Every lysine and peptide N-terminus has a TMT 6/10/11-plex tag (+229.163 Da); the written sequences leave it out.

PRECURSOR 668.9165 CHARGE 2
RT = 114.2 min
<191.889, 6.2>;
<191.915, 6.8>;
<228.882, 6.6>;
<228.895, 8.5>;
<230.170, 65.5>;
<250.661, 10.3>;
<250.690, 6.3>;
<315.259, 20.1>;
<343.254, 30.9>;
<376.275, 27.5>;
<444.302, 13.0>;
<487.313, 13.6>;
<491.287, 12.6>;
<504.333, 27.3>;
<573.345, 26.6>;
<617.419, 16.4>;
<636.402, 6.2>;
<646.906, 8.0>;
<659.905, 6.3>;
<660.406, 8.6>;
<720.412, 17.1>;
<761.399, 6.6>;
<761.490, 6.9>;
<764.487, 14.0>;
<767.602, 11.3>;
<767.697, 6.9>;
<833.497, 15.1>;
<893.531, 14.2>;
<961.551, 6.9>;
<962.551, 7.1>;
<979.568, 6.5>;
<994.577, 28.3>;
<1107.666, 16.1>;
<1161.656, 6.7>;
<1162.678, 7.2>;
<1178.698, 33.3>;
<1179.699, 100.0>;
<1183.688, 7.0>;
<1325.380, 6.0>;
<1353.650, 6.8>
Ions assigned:
376.28	y1
504.33	y2
617.42	y3
764.49	y4
893.53	y5
994.58	y6
343.25	b1
444.30	b2
573.35	b3
720.41	b4
833.50	b5
961.55	b6
315.26	a1
659.91	precursor-H2O++
660.41	precursor-NH3++
230.17	whole tag
962.55	b6 M+1
Match: LTEFIQK
Match confidence: 0.99
Modifications: only the fixed ones | Molecular formula: C57[13C]8H107N11[15N]2O16 | Precursor error: +1.2 ppm | Intensity explained: 53% | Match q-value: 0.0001 | From protein: Glycosyltransferase (E6L36_04740, A0A508YM60) | Observed mass: 1335.818 Da

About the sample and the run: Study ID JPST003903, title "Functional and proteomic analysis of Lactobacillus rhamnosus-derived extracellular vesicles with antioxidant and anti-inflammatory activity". The biological material was derived from Lacticaseibacillus rhamnosus. Experimental condition: strain: BS-Pro-8 (KCTC 15876BP); material: bacterial vesicles (extracellular vesicles and cell-derived vesicles, pooled); method: TMT 6-plex, nano-LC C18, Orbitrap Exploris 480; tmt channels: extracellular vesicles and cell-derived vesicles. The proteins had been digested by trypsin. How were the ions fragmented? By HCD.